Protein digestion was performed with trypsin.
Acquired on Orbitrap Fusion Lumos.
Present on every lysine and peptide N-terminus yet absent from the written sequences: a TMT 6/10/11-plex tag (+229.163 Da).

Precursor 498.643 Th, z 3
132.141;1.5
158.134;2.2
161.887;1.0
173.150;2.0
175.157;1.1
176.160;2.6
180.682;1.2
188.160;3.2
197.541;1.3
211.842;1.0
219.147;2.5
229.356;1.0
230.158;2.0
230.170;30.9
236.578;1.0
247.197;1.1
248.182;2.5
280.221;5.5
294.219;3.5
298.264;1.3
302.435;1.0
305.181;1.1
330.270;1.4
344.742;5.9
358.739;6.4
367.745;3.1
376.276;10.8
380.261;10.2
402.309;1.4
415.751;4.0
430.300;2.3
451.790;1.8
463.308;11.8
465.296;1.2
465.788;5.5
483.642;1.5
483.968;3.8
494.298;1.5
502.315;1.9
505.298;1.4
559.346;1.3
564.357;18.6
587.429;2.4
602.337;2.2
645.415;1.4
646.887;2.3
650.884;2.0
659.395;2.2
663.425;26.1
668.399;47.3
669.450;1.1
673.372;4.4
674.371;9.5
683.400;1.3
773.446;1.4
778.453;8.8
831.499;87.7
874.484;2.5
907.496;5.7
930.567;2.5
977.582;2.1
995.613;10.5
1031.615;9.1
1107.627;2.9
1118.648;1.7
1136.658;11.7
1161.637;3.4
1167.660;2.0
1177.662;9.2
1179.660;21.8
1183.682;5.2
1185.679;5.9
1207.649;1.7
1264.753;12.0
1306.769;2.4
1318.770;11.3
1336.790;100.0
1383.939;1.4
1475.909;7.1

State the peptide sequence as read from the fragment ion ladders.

Converting the precursor at m/z 498.643 (3+) to neutral mass gives 1492.907 Da.

Series: y; read from: C-terminus; start: water plus a proton (19.018):
y1 376.276: +357.258 = K(+229.16)
y2 463.308: +87.032 = S
y3 564.357: +101.049 = T
y4 663.425: +99.068 = V
y5 778.453: +115.028 = D
y6 907.496: +129.043 = E
Subtracting the last y ion from MH+: 586.42 = K(+229.16) with the terminal +229.16

We read the b series from the N-terminus, starting from a proton (1.007):
b1 587.429: +586.422 = K(+229.16) with the terminal +229.16
b3 831.499: +244.070 = a gap that could be D + E, or M(+15.99) + P
b4 930.567: +99.068 = V
b5 1031.615: +101.048 = T
b6 1118.648: +87.033 = S
From the last b ion to the whole peptide (MH+ - H2O): 357.26 = K(+229.16)

KEDVTSK, calculated mass 1492.907 Da, is the peptide that was matched.

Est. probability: 99%
Peak assignments: y1 = 376.276 | y2 = 463.308 | y3 = 564.357 | y4 = 663.425 | y5 = 778.453 | y6 = 907.496 | b1 = 587.429 | b1^2 = 294.219 | b2^2 = 358.739 | b3 = 831.499 | b4 = 930.567 | b4^2 = 465.788 | b5 = 1031.615 | b6 = 1118.648 | y4-18 = 645.415 | tag ion = 230.170